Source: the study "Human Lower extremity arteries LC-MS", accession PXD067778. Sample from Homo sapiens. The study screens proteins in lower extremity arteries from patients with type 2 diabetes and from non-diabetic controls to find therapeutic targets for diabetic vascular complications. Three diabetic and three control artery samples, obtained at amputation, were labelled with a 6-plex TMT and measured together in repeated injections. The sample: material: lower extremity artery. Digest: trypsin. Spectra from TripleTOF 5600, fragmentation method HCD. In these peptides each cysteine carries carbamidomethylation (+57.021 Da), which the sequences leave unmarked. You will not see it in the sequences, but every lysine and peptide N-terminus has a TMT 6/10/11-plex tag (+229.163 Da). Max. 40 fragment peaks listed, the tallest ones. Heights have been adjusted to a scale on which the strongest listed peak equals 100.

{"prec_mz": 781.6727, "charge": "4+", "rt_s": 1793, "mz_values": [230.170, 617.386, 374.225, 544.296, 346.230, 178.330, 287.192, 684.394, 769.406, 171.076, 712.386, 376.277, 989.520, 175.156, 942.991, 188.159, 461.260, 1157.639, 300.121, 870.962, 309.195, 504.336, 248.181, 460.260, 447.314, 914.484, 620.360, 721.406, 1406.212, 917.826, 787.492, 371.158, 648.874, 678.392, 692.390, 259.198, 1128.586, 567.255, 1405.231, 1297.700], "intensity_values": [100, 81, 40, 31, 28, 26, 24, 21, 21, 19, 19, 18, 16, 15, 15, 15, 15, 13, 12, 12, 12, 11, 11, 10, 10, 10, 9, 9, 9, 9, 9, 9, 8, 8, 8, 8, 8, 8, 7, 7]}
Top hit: GSP(ox)GPAGP(ox)KGSP(ox)GEAGRP(ox)GEAGLP(ox)GAK (moderate, 75%); something unlisted (very weak, 25%)
Precursor neutral mass: 3122.662 Da
Fragment matches: 171.076 = internal P(ox)G | 230.170 = tag ion | 259.198 = a1 | 287.192 = b1 | 300.121 = internal P(ox)GE | 309.195 = y4++ | 346.230 = a2 | 371.158 = internal P(ox)GEA | 374.225 = b2 | 376.277 = y1 | 447.314 = y2 | 504.336 = y3 | 544.296 = b4 | 617.386 = y4 | 620.360 = b9++ | 648.874 = b10++ | 684.394 = a6 | 692.390 = b11++ | 712.386 = b6 | 721.406 = y13++ | 769.406 = b7 | 787.492 = y6 | 870.962 = y16++ | 914.484 = y17++ | 942.991 = y18++ | 1157.639 = y10